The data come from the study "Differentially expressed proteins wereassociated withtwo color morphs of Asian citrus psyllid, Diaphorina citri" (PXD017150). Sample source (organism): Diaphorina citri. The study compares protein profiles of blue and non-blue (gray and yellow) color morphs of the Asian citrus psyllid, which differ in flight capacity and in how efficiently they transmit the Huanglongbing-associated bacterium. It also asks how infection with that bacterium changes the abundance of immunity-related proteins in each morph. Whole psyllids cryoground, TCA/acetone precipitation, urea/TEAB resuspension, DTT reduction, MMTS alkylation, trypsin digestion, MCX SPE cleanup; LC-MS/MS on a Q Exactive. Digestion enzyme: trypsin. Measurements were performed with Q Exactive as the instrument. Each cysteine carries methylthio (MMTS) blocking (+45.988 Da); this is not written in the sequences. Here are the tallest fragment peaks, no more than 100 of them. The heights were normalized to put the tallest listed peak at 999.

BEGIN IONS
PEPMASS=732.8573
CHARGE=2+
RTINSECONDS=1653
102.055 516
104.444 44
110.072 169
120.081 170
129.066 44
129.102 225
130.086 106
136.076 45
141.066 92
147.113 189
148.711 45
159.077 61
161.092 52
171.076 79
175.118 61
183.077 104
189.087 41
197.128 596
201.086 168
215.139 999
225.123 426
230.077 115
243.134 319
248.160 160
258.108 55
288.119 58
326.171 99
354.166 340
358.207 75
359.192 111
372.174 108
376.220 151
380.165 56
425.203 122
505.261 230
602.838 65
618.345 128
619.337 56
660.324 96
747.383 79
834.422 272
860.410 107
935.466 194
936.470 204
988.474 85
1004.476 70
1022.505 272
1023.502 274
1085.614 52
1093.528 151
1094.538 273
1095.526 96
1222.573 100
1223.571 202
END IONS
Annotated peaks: 102.055 is a1; 129.102 is y1-18; 130.086 is y1-17; 141.066 is int(AS-18); 147.113 is y1; 159.077 is int(AS); 161.092 is int(ST-28); 171.076 is int(ST-18); 183.077 is int(EA-18); 189.087 is int(ST); 201.086 is int(EA); 215.139 is a2; 225.123 is b2-18; 243.134 is b2; 248.160 is y2; 258.108 is int(EQ); 288.119 is int(EAS); 354.166 is b3-18; 358.207 is y3-18; 359.192 is y3-17; 372.174 is b3; 376.220 is y3; 425.203 is b4-18; 505.261 is y4; 618.345 is y5; 747.383 is y6; 834.422 is y7; 935.466 is y8; 936.470 is y8 isotope; 1004.476 is y9-18; 1022.505 is y9; 1023.502 is y9 isotope; 1093.528 is y10; 1222.573 is y11
Best match: ELEASTSELEQTK, secure
Error: +0.6 ppm; Protein match: Proline dehydrogenase (LOC103516289, A0A3Q0J7U8); Location: 180-192; Measured neutral mass: 1463.700 Da; Order not fixed by the main ion series: E1-L2